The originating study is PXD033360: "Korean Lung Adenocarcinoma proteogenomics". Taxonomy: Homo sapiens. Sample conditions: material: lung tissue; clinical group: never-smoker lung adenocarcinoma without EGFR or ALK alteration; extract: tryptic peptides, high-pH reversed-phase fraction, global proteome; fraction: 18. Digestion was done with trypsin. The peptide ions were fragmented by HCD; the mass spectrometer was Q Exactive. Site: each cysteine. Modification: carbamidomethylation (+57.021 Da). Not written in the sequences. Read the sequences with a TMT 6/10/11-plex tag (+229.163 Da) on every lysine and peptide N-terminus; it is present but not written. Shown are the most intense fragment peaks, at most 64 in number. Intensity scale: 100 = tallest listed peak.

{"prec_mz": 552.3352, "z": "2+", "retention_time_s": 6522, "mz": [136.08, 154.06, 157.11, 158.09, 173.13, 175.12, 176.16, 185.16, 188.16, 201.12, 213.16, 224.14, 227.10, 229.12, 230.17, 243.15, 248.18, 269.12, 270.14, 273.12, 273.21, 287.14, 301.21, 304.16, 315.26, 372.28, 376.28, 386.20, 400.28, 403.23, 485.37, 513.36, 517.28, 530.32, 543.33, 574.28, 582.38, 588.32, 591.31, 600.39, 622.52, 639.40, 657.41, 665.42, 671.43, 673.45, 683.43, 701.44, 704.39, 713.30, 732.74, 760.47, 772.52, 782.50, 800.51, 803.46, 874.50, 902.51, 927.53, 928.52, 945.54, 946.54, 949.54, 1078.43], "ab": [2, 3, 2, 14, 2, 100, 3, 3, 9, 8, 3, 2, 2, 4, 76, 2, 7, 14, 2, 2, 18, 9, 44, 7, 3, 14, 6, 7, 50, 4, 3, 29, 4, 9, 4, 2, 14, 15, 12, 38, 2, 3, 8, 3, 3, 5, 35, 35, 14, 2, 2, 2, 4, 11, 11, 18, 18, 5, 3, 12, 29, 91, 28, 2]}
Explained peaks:
y1 175.12
y2 304.16
y3 403.23
y5 591.31
y6 704.39
y7 803.46
b1 301.21
b2 400.28
b3 513.36
b4 600.39
b5 701.44
b6 800.51
y1-18 157.11
y1-17 158.09
y2-17 287.14
y3-17 386.20
y5-17 574.28
b4-18 582.38
b5-18 683.43
b6-18 782.50
a1 273.21
a2 372.28
a3 485.37
a6 772.52
p-18^2 543.33
internal-IS-28 173.13
internal-VI-28 185.16
internal-IS 201.12
internal-VI 213.16
internal-VE 229.12
tag ion 230.17
Putative peptide: AVISTVER
Estimated confidence: high
Modified residues: only the fixed ones
Mass error: +0.8 ppm
Matched intensity: 66%
Backbone bonds with an ion: 7 of 7
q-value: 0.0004
Protein match: Epidermal growth factor receptor kinase substrate 8-like protein 1 (EPS8L1, Q8TE68)
Location: 198-205